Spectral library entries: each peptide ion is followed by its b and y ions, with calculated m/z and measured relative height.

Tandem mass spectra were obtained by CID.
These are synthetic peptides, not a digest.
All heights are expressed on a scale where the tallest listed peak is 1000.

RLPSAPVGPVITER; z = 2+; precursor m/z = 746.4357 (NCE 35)
270.192 | 120 = b2
304.162 | 10 = y2
367.245 | 20 = b3
389.732 | 30 = b8^2+
405.209 | 50 = y3
435.756 | 20 = y8^2+
438.259 | 90 = b9^2+
454.277 | 80 = b4
484.282 | 80 = y9^2+
487.793 | 70 = b10^2+
518.293 | 60 = y4
519.801 | 70 = y10^2+
525.314 | 290 = b5
563.317 | 260 = y11^2+
594.859 | 40 = b12^2+
611.843 | 40 = y12^2+
617.362 | 60 = y5
622.367 | 20 = b6
659.380 | 40 = b13^2+
668.385 | 70 = y13^2+
714.414 | 320 = y6
721.436 | 290 = b7
771.436 | 160 = y7
778.457 | 340 = b8
870.504 | 60 = y8
875.510 | 30 = b9
967.557 | 580 = y9
974.578 | 430 = b10
1038.594 | 200 = y10
1087.662 | 410 = b11
1125.626 | 90 = y11
1188.710 | 140 = b12
1222.679 | 1000 = y12
1317.753 | 910 = b13
1335.763 | 520 = y13

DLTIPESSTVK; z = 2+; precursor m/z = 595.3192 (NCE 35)
229.118 | 40 = b2
330.166 | 120 = b3
374.198 | 20 = y7^2+
443.250 | 200 = b4
481.264 | 30 = y9^2+
747.388 | 1000 = y7
860.472 | 100 = y8
961.520 | 130 = y9

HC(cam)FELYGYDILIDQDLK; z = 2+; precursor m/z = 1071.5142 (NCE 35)
375.224 | 59 = y3
445.165 | 59 = b3
503.282 | 206 = y4
535.724 | 59 = b8^2+
536.798 | 59 = y9^2+
574.208 | 206 = b4
593.237 | 88 = b9^2+
618.309 | 382 = y5
646.840 | 59 = y11^2+
687.292 | 382 = b5
731.393 | 177 = y6
762.863 | 59 = b12^2+
784.914 | 59 = y13^2+
820.377 | 59 = b13^2+
844.477 | 323 = y7
849.435 | 353 = y14^2+
850.355 | 618 = b6
884.406 | 147 = b14^2+
907.377 | 265 = b7
922.969 | 294 = y15^2+
941.919 | 177 = b15^2+
957.562 | 323 = y8
998.461 | 88 = b16^2+
1002.985 | 59 = y16^2+
1185.467 | 265 = b9
1235.652 | 206 = y10
1292.673 | 1000 = y11
1298.551 | 323 = b10
1411.635 | 265 = b11
1455.737 | 559 = y12
1524.719 | 471 = b12
1568.821 | 265 = y13
1639.746 | 265 = b13
1697.863 | 265 = y14
1767.805 | 29 = b14
1844.932 | 382 = y15
1882.832 | 206 = b15

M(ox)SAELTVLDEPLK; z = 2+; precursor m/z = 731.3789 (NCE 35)
235.075 | 180 = b2
260.197 | 30 = y2
306.112 | 140 = b3
357.250 | 230 = y3
407.239 | 20 = y7^2+
435.154 | 240 = b4
486.292 | 360 = y4
514.305 | 30 = y9^2+
548.238 | 280 = b5
601.319 | 520 = y5
614.345 | 30 = y11^2+
649.286 | 190 = b6
657.861 | 10 = y12^2+
714.403 | 930 = y6
748.355 | 110 = b7
813.472 | 470 = y7
861.439 | 160 = b8
914.519 | 1000 = y8
976.466 | 230 = b9
1027.603 | 550 = y9
1105.508 | 160 = b10
1156.646 | 490 = y10
1202.561 | 10 = b11
1227.683 | 220 = y11
1314.715 | 40 = y12
1315.645 | 90 = b12

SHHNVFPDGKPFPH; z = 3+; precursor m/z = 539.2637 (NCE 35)
156.077 | 14 = y1
200.603 | 27 = y3^2+
225.098 | 203 = b2
238.604 | 27 = b4^2+
249.129 | 27 = y4^2+
253.130 | 81 = y2
288.138 | 54 = b5^2+
313.176 | 27 = y5^2+
341.687 | 230 = y6^2+
362.157 | 406 = b3
399.201 | 54 = y7^2+
400.198 | 41 = y3
410.198 | 135 = b7^2+
447.727 | 852 = y8^2+
467.712 | 108 = b8^2+
476.200 | 230 = b4
496.223 | 162 = b9^2+
497.251 | 365 = y4
521.261 | 716 = y9^2+
560.270 | 68 = b10^2+
570.795 | 14 = y10^2+
575.268 | 270 = b5
608.797 | 14 = b11^2+
625.346 | 14 = y5
627.817 | 135 = y11^2+
682.367 | 95 = y6
696.346 | 1000 = y12^2+
722.337 | 676 = b6
730.857 | 284 = b13^2+
764.876 | 27 = y13^2+
797.394 | 68 = y7
894.447 | 487 = y8
934.417 | 135 = b8
991.438 | 14 = b9
1041.515 | 27 = y9

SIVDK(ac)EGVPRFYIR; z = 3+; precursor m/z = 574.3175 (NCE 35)
201.123 | 50 = b2
300.192 | 20 = b3
426.248 | 100 = y6^2+
475.782 | 40 = y7^2+
504.293 | 40 = y8^2+
562.309 | 10 = b10^2+
568.814 | 30 = y9^2+
653.867 | 40 = y10^2+
711.380 | 220 = y11^2+
760.915 | 1000 = y12^2+
771.388 | 20 = b7
870.457 | 20 = b8

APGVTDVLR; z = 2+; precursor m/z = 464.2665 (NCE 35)
169.097 | 40 = b2
175.119 | 10 = y1
226.119 | 40 = b3
288.203 | 10 = y2
325.187 | 130 = b4
351.711 | 20 = y6^2+
387.271 | 60 = y3
426.235 | 10 = b5
428.748 | 1000 = y8^2+
502.298 | 70 = y4
541.262 | 20 = b6
603.346 | 500 = y5
702.414 | 130 = y6
759.436 | 320 = y7
856.489 | 10 = y8

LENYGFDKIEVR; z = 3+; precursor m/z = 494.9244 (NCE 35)
175.119 | 20 = y1
243.134 | 130 = b2
258.661 | 10 = y4^2+
274.187 | 30 = y2
380.222 | 50 = y6^2+
403.230 | 120 = y3
453.756 | 10 = y7^2+
482.267 | 90 = y8^2+
484.230 | 30 = b8^2+
516.314 | 80 = y4
540.772 | 10 = b9^2+
563.798 | 40 = y9^2+
577.262 | 10 = b5
605.293 | 10 = b10^2+
620.820 | 1000 = y10^2+
644.409 | 20 = y5
654.827 | 10 = b11^2+
685.341 | 140 = y11^2+
967.452 | 20 = b8

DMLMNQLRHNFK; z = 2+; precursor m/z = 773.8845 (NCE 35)
247.075 | 80 = b2
294.181 | 60 = y2
360.159 | 130 = b3
408.224 | 120 = y3
491.199 | 30 = b4
528.789 | 80 = y8^2+
545.283 | 180 = y4
570.276 | 110 = b9^2+
594.309 | 150 = y9^2+
605.242 | 60 = b5
627.298 | 760 = b10^2+
650.851 | 230 = y10^2+
701.384 | 1000 = y5
716.371 | 960 = y11^2+
733.301 | 60 = b6
814.468 | 150 = y6
846.385 | 50 = b7
942.527 | 90 = y7
1002.486 | 380 = b8
1056.570 | 210 = y8
1139.545 | 210 = b9
1187.610 | 90 = y9
1253.588 | 120 = b10
1300.694 | 20 = y10
1400.656 | 20 = b11

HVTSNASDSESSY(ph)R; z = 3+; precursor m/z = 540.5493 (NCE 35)
175.119 | 30 = y1
237.135 | 60 = b2
270.132 | 20 = b5^2+
296.610 | 40 = y4^2+
305.651 | 110 = b6^2+
338.182 | 10 = b3
349.167 | 110 = b7^2+
361.131 | 20 = y5^2+
404.647 | 110 = y6^2+
406.680 | 110 = b8^2+
418.149 | 160 = y2
425.214 | 50 = b4
450.196 | 270 = b9^2+
462.161 | 240 = y7^2+
505.181 | 430 = y3
505.677 | 960 = y8^2+
514.718 | 890 = b10^2+
541.195 | 10 = y9^2+
558.234 | 150 = b11^2+
592.213 | 1000 = y4
601.750 | 40 = b12^2+
610.294 | 230 = b6
697.326 | 150 = b7
721.255 | 90 = y5
723.264 | 50 = b13^2+
808.287 | 100 = y6
812.353 | 190 = b8
899.385 | 20 = b9
923.314 | 50 = y7
1010.346 | 20 = y8
1028.428 | 20 = b10

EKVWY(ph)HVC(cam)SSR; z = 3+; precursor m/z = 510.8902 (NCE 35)
258.145 | 20 = b2
304.645 | 90 = y5^2+
349.183 | 40 = y3
357.213 | 50 = b3
373.174 | 40 = y6^2+
462.194 | 40 = b6^2+
494.689 | 110 = y7^2+
509.214 | 20 = y4
587.729 | 1000 = y8^2+
608.282 | 70 = y5
637.263 | 460 = y9^2+
745.341 | 10 = y6
786.322 | 30 = b5
923.381 | 10 = b6

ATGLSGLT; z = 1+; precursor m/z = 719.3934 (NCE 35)
343.198 | 66 = b4
377.203 | 66 = y4
430.230 | 66 = b5
487.251 | 98 = b6
490.287 | 16 = y5
547.309 | 82 = y6
600.335 | 1000 = b7

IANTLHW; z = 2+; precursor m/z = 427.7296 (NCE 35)
185.128 | 340 = b2
205.097 | 100 = y1
299.171 | 60 = b3
325.685 | 20 = b6^2+
335.669 | 50 = y5^2+
342.156 | 80 = y2
371.188 | 20 = y6^2+
400.219 | 110 = b4
455.240 | 100 = y3
513.303 | 10 = b5
556.288 | 140 = y4
650.362 | 130 = b6
670.331 | 1000 = y5
741.368 | 140 = y6

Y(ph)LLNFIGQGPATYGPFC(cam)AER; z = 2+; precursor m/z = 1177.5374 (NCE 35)
357.121 | 20 = b2
375.199 | 20 = y3
470.205 | 40 = b3
535.229 | 40 = y4
584.248 | 40 = b4
682.298 | 20 = y5
731.316 | 230 = b5
755.841 | 20 = y14^2+
779.350 | 220 = y6
836.372 | 840 = y7
844.400 | 260 = b6
885.917 | 50 = y16^2+
901.422 | 60 = b7
942.939 | 190 = y17^2+
999.435 | 450 = y8
1029.480 | 210 = b8
1056.023 | 10 = y19^2+
1086.502 | 150 = b9
1100.483 | 310 = y9
1254.592 | 100 = b11
1268.573 | 370 = y11
1325.594 | 840 = y12
1355.640 | 80 = b12
1453.653 | 130 = y13
1510.674 | 1000 = y14
1518.703 | 220 = b13
1575.724 | 50 = b14
1623.758 | 210 = y15
1770.827 | 110 = y16
1819.845 | 30 = b16
1979.876 | 20 = b17